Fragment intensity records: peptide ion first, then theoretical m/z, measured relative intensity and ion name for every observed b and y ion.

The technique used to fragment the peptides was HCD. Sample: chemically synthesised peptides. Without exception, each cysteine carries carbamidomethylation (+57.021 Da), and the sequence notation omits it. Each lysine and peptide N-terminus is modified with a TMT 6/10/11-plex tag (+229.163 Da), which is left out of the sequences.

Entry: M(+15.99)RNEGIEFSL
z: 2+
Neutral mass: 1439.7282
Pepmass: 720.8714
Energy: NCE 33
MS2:
132.102 / 12 y1;
219.134 / 55 y2;
366.202 / 12 y3;
377.206 / 2 b1;
417.210 / 5 b5(2+);
473.753 / 13 b6(2+);
495.245 / 3 y4;
533.307 / 3 b2;
538.274 / 100 b7(2+);
608.329 / 6 y5;
611.808 / 51 b8(2+);
647.350 / 3 b3;
655.324 / 60 b9(2+);
665.350 / 2 y6;
776.392 / 4 b4;
833.414 / 2 b5;
946.498 / 6 b6;
1064.537 / 6 y9;
1075.540 / 12 b7;
1222.609 / 12 b8

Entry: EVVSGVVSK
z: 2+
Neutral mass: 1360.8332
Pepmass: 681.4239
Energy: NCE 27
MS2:
359.213 / 100 b1;
376.276 / 41 y1;
458.281 / 93 b2;
463.308 / 61 y2;
557.350 / 95 b3;
562.376 / 58 y3;
644.382 / 39 b4;
661.445 / 13 y4;
701.403 / 19 b5;
718.466 / 43 y5;
800.472 / 32 b6;
805.498 / 72 y6;
899.540 / 22 b7;
904.567 / 37 y7;
1003.635 / 25 y8

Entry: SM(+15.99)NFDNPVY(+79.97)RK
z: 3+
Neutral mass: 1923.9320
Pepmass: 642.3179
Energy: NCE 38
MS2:
266.692 / 1 y2(2+);
317.202 / 5 b1;
376.276 / 14 y1;
388.207 / 1 y3(2+);
464.238 / 1 b2;
486.267 / 18 y5(2+);
543.289 / 100 y6(2+);
578.281 / 4 b3;
600.802 / 3 y7(2+);
674.337 / 4 y8(2+);
725.349 / 1 b4;
731.358 / 5 y9(2+);
775.406 / 4 y3;
840.376 / 11 b5;
954.419 / 5 b6;
971.528 / 3 y5;
1085.571 / 1 y6

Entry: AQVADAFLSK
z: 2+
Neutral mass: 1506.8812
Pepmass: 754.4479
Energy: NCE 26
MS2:
301.207 / 32 b1;
376.276 / 24 y1;
429.266 / 37 b2;
463.308 / 34 y2;
528.334 / 38 b3;
576.392 / 24 y3;
599.371 / 24 b4;
714.398 / 100 b5;
723.460 / 24 y4;
785.435 / 23 b6;
794.497 / 95 y5;
909.524 / 25 y6;
932.504 / 22 b7;
980.561 / 44 y7;
1045.588 / 24 b8;
1079.630 / 21 y8;
1132.620 / 12 b9;
1207.688 / 22 y9

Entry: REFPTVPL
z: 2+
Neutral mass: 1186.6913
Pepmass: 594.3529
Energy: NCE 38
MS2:
229.155 / 100 y2;
328.223 / 2 y3;
380.221 / 4 b4(2+);
386.271 / 3 b1;
430.745 / 33 b5(2+);
480.279 / 19 b6(2+);
515.314 / 2 b2;
528.806 / 3 b7(2+);
662.382 / 4 b3;
860.483 / 20 b5;
959.551 / 19 b6

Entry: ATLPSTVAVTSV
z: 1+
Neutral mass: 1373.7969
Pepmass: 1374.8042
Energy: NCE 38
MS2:
301.207 / 33 b1;
402.255 / 100 b2;
515.339 / 81 b3;
612.392 / 3 b4;
699.424 / 14 b5;
800.472 / 24 b6;
899.540 / 18 b7;
970.577 / 20 b8;
1069.646 / 5 b9;
1170.693 / 2 b10